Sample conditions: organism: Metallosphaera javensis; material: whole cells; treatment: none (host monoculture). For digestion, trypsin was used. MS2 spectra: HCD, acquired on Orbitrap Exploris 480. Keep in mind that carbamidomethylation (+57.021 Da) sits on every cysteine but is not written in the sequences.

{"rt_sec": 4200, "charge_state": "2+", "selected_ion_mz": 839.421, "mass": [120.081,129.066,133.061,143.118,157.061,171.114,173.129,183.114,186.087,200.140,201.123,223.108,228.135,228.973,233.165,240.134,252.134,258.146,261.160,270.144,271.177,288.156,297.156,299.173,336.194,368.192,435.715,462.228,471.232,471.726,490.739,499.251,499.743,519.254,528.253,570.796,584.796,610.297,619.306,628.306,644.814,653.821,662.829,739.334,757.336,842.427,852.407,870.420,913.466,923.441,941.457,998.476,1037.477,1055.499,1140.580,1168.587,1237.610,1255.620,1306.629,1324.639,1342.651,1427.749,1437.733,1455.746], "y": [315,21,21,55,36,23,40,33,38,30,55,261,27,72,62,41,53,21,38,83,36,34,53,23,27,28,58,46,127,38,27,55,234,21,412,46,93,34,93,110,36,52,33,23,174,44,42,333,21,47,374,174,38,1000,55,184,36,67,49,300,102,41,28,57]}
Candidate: K[Methyl]GPSDEEIAGGLSSLFG
Reliability: probable, 90%
Mods: methylation on K1; Theoretical neutral mass: 1676.8257 Da; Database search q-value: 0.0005; Residues whose order the peaks leave open: K1-G2, P3-D5, F16-G17
Annotation:
120.08 → imm F
129.07 → int. AG
143.12 → int. GL-28
171.11 → int. GL
173.13 → int. LS-28
183.11 → b2-17
186.09 → int. AGG
200.14 → b2
201.12 → int. LS
223.11 → y2
228.14 → int. GGL
233.17 → int. LF-28
240.13 → int. GLS-18
258.15 → int. GLS
261.16 → int. LF
270.14 → int. LSS-18
288.16 → int. LSS
299.17 → int. IAGG
336.19 → y3
435.72 → b8^2+
462.23 → b9-18^2+
471.23 → b9^2+
490.74 → b10-18^2+
499.25 → b5
499.74 → b10^2+
519.25 → b11-18^2+
528.25 → b11^2+
584.80 → b12^2+
619.31 → b13-18^2+
662.83 → b14-18^2+
739.33 → b7-18
757.34 → b7
842.43 → a8
852.41 → b8-18
870.42 → b8
913.47 → a9
923.44 → b9-18
941.46 → b9
998.48 → b10
1055.50 → b11
1168.59 → b12
1237.61 → b13-18
1255.62 → b13
1324.64 → b14-18
1342.65 → b14
1437.73 → b15-18
1455.75 → b15